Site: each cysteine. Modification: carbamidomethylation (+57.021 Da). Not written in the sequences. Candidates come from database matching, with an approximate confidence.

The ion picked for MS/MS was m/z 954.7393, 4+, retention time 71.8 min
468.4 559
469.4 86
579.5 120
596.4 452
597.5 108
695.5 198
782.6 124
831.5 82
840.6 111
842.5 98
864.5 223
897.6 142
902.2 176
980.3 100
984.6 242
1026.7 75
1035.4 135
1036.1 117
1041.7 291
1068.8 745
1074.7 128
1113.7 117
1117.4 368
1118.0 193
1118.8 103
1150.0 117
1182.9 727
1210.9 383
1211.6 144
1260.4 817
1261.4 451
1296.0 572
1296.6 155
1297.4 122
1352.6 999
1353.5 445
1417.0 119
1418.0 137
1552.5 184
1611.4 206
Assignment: VFQYIDLHQDEFVQTLKEWVAIESDSVQPVPR (fairly confident)
Modifications: none | Formula: C175H263N43O53 | Matched intensity: 58% | Cleavages seen: 11 of 31 | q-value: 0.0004 | Protein: Beta-Ala-His dipeptidase (CNDP1, Q96KN2) | Organism: Homo sapiens | Measured neutral mass: 3814.928 Da
What each peak is: y4 = 468.4 | y4 13C = 469.4 | y5-NH3 = 579.5 | y5 = 596.4 | y5 13C = 597.5 | y6 = 695.5 | y7 = 782.6 | b20+++ = 840.6 | b21+++ = 864.5 | y8 = 897.6 | b22+++ = 902.2 | b16-H2O++ or y25+++ = 980.3 | y9 = 984.6 | b27+++ = 1074.7 | y10 = 1113.7 | b18++ = 1118.0 | b19++ = 1210.9 | b20++ = 1260.4 | b21++ = 1296.0 | b22++ = 1352.6 | b23++ = 1417.0 | b26-H2O++ = 1552.5

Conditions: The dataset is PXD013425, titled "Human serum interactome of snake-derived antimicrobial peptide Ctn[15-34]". The sample material stems from Homo sapiens. Proteolysis: trypsin. Fragment spectra were generated by CID and measured on LTQ Orbitrap Velos. Fragment tolerance: 0.5 m/z.